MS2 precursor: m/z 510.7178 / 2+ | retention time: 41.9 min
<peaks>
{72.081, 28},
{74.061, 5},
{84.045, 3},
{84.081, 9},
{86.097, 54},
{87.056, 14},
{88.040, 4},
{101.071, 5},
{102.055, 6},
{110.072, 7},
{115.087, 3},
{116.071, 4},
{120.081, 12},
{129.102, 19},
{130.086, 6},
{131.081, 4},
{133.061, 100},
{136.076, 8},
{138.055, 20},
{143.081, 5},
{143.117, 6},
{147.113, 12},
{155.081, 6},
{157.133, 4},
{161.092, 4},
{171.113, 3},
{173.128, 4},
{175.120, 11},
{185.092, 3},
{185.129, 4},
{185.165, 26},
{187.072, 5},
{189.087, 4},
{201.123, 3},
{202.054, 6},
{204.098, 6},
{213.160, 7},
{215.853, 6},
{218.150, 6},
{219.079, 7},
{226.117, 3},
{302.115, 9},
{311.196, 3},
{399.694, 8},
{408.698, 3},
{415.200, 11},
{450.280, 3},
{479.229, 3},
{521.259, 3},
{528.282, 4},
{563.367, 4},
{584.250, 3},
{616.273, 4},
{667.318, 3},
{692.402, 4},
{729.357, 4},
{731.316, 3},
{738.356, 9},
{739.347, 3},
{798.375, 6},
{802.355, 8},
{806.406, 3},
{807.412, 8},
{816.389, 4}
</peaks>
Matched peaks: y1 (175.120) | y5 (731.316) | y6 (802.355) | b2 (219.079) | b5 (584.250) | y5-CH4SO (667.318) | y6-CH4SO (738.356) | b2-CH4SO (155.081) | b3-CH4SO (226.117) | imm D (88.040) | imm F (120.081)
Ranking: {"AM(+15.99)AFFM(+15.99)DR": "90%"}
Modified residues: oxidation on M2 and oxidation on M6
Precursor error: +0.6 ppm
Intensity explained: 12%
Cleavages seen: 4 of 7
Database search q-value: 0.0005
From protein: Inositol 2-dehydrogenase (Esi_0022_0162, D8LIK6)
Order not shown by the fragments: A1-M2, M6-D7

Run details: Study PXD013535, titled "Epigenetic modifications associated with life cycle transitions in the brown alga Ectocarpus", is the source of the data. Sampled organism(s): Ectocarpus siliculosus. Digestion was done with trypsin. Precursors were fragmented using HCD; instrument: Q Exactive HF-X.